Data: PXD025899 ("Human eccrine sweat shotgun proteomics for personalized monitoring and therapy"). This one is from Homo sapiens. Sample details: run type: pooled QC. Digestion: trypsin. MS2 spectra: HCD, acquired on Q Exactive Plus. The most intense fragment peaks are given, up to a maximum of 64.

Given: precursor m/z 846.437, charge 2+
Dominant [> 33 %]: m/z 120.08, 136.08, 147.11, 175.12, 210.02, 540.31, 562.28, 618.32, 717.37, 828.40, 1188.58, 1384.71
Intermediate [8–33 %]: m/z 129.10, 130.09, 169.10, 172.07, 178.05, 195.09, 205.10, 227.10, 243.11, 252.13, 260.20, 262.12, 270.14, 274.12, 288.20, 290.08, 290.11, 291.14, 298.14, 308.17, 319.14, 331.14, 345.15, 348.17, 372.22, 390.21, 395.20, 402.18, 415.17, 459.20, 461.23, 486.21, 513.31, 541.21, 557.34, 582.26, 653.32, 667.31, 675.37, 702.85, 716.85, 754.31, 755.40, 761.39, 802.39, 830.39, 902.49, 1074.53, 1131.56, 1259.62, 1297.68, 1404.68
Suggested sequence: IGHSFEN(+0.98)RPMYVLK
Confidence in the match: doubtful, 30%
Precursor neutral mass: 1690.859 Da
Interpreted peaks: {"120.08": "Imm-F", "129.10": "y1-H2O+", "130.09": "y1-NH3+", "136.08": "Imm-Y", "147.11": "y1+", "260.20": "y2+", "308.17": "b3+", "395.20": "b4+", "653.32": "b6-H2O+", "667.31": "b11++", "716.85": "b12++", "761.39": "y12++", "1297.68": "y10+", "1384.71": "y11+"}